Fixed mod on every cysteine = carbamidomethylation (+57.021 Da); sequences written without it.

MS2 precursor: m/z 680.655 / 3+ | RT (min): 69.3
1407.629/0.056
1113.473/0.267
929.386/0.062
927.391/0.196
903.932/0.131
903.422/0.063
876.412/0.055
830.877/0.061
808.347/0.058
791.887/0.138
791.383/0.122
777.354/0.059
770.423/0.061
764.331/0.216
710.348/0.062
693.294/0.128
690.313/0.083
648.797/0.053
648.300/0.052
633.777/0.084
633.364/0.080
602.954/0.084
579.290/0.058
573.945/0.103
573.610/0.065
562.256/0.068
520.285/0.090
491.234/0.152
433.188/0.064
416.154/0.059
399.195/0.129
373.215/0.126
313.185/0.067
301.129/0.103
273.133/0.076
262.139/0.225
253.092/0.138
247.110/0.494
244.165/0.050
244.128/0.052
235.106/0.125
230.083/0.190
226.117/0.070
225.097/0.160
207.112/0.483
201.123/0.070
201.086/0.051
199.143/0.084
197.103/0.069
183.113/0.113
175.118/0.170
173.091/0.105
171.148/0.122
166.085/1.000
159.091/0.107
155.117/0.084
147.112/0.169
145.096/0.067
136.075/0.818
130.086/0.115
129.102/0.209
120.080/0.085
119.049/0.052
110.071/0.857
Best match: AYSHYERPFDLVYHDK, probability 99%
Formula: C95H130N24O27
Explained intensity: 42%
Bond coverage: 9 of 15
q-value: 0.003
Neutral mass: 2038.943 Da
Order not fixed by the main ion series: A1-Y2, Y5-D10
Interpreted peaks:
110.071 → immonium H
136.075 → immonium Y
207.112 → a2
262.139 → y2
129.102 → y1-H2O
147.112 → y1
791.887 → y12 2+ isotope
399.195 → y3
235.106 → b2
791.383 → y12 2+
130.086 → y1-NH3
573.945 → y13 3+ isotope
120.080 → immonium F
633.777 → b10 2+
690.313 → b11 2+
562.256 → y4
573.610 → y13 3+
903.422 → y14 2+
416.154 → internal YHD
244.128 → y2-H2O

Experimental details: The proteins had been digested by trypsin. Instrument and fragmentation method: Q Exactive, HCD.